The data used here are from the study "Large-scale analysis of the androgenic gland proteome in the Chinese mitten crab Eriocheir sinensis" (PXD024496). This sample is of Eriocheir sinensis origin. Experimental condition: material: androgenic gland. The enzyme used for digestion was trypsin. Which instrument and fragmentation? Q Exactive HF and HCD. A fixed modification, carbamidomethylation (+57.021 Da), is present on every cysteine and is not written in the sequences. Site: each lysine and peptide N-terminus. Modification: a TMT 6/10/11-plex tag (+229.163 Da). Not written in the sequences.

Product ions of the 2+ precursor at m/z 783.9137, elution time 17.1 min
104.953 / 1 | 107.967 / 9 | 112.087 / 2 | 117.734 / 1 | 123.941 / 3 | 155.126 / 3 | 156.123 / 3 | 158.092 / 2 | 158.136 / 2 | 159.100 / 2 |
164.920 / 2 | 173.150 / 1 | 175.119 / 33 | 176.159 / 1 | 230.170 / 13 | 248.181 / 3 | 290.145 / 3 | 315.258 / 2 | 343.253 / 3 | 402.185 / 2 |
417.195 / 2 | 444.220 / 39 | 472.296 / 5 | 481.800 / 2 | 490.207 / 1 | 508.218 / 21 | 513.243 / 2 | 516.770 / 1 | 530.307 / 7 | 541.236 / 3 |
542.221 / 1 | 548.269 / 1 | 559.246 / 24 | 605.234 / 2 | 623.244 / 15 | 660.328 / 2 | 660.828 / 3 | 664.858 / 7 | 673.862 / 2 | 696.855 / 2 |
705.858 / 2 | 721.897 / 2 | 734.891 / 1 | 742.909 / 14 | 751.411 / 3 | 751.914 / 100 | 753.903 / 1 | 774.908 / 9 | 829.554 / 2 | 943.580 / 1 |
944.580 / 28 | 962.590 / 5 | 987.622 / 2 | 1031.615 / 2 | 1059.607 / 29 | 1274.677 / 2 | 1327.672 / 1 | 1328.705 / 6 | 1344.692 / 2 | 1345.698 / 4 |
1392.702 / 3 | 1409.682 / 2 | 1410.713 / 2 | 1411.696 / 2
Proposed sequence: LEKDN(+0.98)AM(+15.99)DR (99%)
PTMs: deamidation on N5 and oxidation on M7
Elemental formula: C59[13C]8H113N15[15N]2O23S
Theoretical neutral mass: 1565.8125 Da
Mass error: +0.2 ppm
Bond coverage: 7 of 8
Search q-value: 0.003
Protein match: Tropomyosin (A4URH3)
Protein positions: 13-21
Identified fragments:
- 751.914: precursor-CH4SO++
- 444.220: y4-CH4SO
- 175.119: y1
- 1059.607: b5
- 944.580: b4
- 559.246: y5-CH4SO
- 508.218: y4
- 623.244: y5
- 230.170: whole tag
- 774.908: precursor-H2O++
- 530.307: b5++
- 1328.705: b8-CH4SO
- 472.296: b2
- 343.253: b1
- 1392.702: b8
- 290.145: y2
- 1031.615: a5
- 158.092: y1-NH3
- 605.234: y5-H2O
- 696.855: b8++
- 315.258: a1
- 112.087: imm(R-NH3)
- 829.554: b3
- 548.269: y7++
- 490.207: y4-H2O